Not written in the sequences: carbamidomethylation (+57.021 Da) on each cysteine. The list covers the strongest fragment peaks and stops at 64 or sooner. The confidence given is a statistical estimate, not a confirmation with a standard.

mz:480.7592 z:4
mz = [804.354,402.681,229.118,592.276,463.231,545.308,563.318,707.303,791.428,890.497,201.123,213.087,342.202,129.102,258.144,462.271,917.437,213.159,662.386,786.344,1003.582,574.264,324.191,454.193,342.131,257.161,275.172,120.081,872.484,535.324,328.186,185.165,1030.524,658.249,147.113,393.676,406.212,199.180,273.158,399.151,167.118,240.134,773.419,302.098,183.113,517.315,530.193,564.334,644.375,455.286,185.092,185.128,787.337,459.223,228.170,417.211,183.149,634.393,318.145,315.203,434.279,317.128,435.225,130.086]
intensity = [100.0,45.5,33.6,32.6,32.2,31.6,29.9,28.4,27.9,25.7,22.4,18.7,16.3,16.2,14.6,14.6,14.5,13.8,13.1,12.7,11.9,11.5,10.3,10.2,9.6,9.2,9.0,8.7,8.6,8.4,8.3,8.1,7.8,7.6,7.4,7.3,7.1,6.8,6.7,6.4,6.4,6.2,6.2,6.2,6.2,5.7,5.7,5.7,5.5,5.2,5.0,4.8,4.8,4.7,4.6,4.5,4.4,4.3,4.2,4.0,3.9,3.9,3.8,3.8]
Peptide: KVSFTVEVLLPDEGMQK
Assignment confidence: 0.99
Modified residues: none
Formula: C86H142N20O27S
Theoretical neutral mass: 1919.0074 Da
Bond coverage: 15 of 16
Protein: SEC14-like protein 3 (SEC14L3, Q9UDX4)
Position in protein: 376-392
Neutral mass: 1919.008 Da
Assignments:
ion	m/z
F immonium	120.081
y(1)-H2O+	129.102
y(1)-NH3+	130.086
y(1)+	147.113
internal TV-H2O	183.113
internal PD-CO	185.092
internal VL-CO	185.165
internal TV	201.123
internal PD	213.087
internal VL	213.159
b(2)+	228.170
internal VE	229.118
y(2)-H2O+	257.161
y(2)-NH3+	258.144
b(5)-H2O++	273.158
y(2)+	275.172
internal DEG	302.098
b(3)+	315.203
internal GMQ	317.128
internal EVL-H2O	324.191
internal VEV	328.186
internal PDE	342.131
internal EVL	342.202
y(7)-H2O++	393.676
internal PDEG	399.151
y(7)++	402.681
y(3)+	406.212
a(4)+	434.279
internal VSFT	435.225
internal EVLL	455.286
y(8)++	459.223
b(4)+	462.271
y(4)+	463.231
internal PDEGM	530.193
a(5)+	535.324
b(5)-H2O+	545.308
b(5)+	563.318
y(5)-H2O+	574.264
y(5)+	592.276
a(6)+	634.393
b(6)-H2O+	644.375
internal PDEGMQ	658.249
b(6)+	662.386
y(6)+	707.303
b(7)-H2O+	773.419
y(7)-H2O+	786.344
b(7)+	791.428
y(7)+	804.354
b(8)-H2O+	872.484
b(8)+	890.497
y(8)+	917.437
b(9)+	1003.582
y(9)+	1030.524

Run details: The material is from Homo sapiens. Proteins were proteolysed with trypsin. Tandem mass spectra were obtained by HCD.